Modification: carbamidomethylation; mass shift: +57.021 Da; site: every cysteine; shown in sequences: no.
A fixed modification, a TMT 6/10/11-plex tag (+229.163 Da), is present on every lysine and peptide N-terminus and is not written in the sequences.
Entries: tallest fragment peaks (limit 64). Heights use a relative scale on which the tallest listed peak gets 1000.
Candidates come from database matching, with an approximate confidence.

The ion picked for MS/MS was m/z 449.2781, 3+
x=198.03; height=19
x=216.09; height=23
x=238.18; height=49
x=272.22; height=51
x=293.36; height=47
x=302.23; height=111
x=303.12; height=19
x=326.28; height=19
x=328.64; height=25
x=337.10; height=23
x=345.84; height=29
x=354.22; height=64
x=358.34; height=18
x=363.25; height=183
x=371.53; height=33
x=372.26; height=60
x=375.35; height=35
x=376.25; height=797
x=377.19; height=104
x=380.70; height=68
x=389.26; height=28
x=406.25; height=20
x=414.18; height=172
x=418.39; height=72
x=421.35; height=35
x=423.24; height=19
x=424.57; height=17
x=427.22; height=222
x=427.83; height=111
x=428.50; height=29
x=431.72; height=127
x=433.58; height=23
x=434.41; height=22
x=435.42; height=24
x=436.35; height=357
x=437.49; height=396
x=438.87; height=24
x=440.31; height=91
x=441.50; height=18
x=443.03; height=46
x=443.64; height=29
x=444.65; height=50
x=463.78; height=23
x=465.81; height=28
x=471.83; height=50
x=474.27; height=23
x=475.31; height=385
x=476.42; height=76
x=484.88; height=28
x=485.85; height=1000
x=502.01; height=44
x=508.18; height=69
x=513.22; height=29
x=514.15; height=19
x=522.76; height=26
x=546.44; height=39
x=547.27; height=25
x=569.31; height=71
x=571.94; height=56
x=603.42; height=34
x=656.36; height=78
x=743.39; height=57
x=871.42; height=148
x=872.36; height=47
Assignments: 302.23 is y3^2, 328.64 is b4^2, 345.84 is y4^2, 363.25 is b5-18^2, 376.25 is y1, 377.19 is y1 isotope, 389.26 is y5^2, 427.22 is b6-18^2, 436.35 is b6^2, 440.31 is b2, 441.50 is b2 isotope, 475.31 is y2, 476.42 is y2 isotope, 485.85 is b7^2, 569.31 is b3, 603.42 is y3, 656.36 is b4, 743.39 is b5, 871.42 is b6, 872.36 is b6 isotope
Putative IDs:
1. PLESSQVK	90%
2. TDPVTGAVK	5%
The evidence is split between these peptides.
Mods: only the fixed ones | Measured neutral mass: 1344.812 Da | Residues whose order the peaks leave open: P1-L2

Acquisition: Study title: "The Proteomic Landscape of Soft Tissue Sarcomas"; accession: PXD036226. Organism: Homo sapiens. The peptides result from digestion with trypsin. How were the spectra acquired? On Orbitrap Fusion Lumos, using CID. MS2 resolution: low (0.5 m/z tolerance).